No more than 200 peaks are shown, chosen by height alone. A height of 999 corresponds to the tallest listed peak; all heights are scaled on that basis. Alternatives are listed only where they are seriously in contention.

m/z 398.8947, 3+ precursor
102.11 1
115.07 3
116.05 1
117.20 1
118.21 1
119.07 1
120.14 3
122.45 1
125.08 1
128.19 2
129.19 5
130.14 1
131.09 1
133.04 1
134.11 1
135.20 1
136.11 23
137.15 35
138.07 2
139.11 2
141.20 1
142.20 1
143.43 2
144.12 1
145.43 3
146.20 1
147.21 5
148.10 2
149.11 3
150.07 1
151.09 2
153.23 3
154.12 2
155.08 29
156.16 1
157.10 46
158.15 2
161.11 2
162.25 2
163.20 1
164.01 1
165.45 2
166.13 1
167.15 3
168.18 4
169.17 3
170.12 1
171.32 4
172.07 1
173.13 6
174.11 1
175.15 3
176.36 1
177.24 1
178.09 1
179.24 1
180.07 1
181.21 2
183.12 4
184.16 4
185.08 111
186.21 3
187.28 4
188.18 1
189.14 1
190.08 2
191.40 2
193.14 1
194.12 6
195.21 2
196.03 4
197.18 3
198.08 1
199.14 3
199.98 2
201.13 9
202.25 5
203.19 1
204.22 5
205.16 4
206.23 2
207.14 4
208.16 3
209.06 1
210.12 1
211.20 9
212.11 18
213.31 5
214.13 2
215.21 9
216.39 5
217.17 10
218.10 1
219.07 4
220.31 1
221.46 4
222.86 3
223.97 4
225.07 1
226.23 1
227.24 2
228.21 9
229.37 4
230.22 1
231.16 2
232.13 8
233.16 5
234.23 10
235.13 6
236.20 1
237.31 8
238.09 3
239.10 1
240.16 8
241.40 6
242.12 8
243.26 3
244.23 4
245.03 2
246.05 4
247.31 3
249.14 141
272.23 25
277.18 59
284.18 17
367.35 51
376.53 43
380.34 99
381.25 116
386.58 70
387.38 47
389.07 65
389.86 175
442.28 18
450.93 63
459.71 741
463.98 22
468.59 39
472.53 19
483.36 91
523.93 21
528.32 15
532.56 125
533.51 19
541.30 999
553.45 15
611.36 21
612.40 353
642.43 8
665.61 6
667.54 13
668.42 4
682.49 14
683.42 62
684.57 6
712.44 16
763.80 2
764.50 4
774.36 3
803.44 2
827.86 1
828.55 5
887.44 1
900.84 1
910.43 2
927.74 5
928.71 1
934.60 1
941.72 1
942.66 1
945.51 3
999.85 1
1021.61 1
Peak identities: 136.11 -> immonium Y, 137.15 -> y1-H2O, 155.08 -> y1, 249.14 -> a2, 367.35 -> y3, 450.93 -> y8-H2O^2, 459.71 -> y8^2, 532.56 -> y9-H2O^2, 541.30 -> y9^2
Sequence: IYDK[Label:13C(6)15N(2)]NGELVK[Label:13C(6)15N(2)]
How sure: confident
PTMs: a heavy SILAC label on K4 and a heavy SILAC label on K10
Molecular formula: C41[13C]12H87N9[15N]4O17
Calculated mass: 1193.6627 Da
Precursor mass error: -0.3 ppm
Intensity explained: 52%
Bond coverage: 4 of 9
Source protein: Penicillin binding protein 2 (pbpB, A0A0H3KCS5)
Position in protein: 77-86

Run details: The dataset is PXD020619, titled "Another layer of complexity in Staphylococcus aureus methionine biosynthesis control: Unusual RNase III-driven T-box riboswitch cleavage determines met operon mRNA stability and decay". The origin of the sample is Staphylococcus aureus subsp. aureus str. Newman. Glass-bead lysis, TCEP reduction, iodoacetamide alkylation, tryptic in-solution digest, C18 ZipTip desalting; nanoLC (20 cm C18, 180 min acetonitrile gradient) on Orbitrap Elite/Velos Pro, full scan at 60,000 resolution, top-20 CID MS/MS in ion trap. Sample conditions: strain: Newman; material: cells; medium: chemically defined medium without methionine; treatment: methionine addition after methionine deprivation; dose: 10 mM methionine. Digest: trypsin. MS2 resolution: low (0.5 m/z tolerance).